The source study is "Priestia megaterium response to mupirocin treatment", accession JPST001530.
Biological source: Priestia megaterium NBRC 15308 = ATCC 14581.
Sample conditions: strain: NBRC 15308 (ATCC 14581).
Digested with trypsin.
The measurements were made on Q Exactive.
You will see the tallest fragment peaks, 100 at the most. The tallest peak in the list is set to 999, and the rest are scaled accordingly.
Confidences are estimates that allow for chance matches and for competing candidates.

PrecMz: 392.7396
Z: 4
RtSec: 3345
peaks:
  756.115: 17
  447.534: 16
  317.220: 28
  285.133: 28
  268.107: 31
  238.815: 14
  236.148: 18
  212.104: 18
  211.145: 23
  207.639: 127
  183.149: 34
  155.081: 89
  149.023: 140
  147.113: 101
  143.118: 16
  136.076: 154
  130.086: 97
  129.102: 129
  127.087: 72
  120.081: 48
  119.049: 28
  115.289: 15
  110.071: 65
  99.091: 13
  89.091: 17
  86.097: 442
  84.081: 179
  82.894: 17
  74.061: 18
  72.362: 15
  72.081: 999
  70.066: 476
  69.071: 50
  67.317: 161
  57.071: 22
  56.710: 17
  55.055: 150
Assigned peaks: 70.066 (Imm-P); 72.081 (Imm-V); 74.061 (y1++); 84.081 (Imm-K-NH3); 86.097 (Imm-L/I); 110.071 (Imm-H); 120.081 (Imm-F); 127.087 (int(GP-CO)); 129.102 (y1-H2O+); 130.086 (y1-NH3+); 136.076 (Imm-Y); 147.113 (y1+); 155.081 (int(GP)); 183.149 (int(PL-CO)); 207.639 (y4++); 211.145 (int(PL)); 212.104 (int(GPG)); 236.148 (y5++); 285.133 (int(FH)); 317.220 (y3+)
Proposed peptide: YFHLKPLVVGPGIK [fairly confident]
PTMs: none
Precursor mass error: +0.4 ppm
Source protein: Type III pantothenate kinase (coaX, A0A0B6ADK2)
Position in protein: 80-93
Neutral mass: 1566.929 Da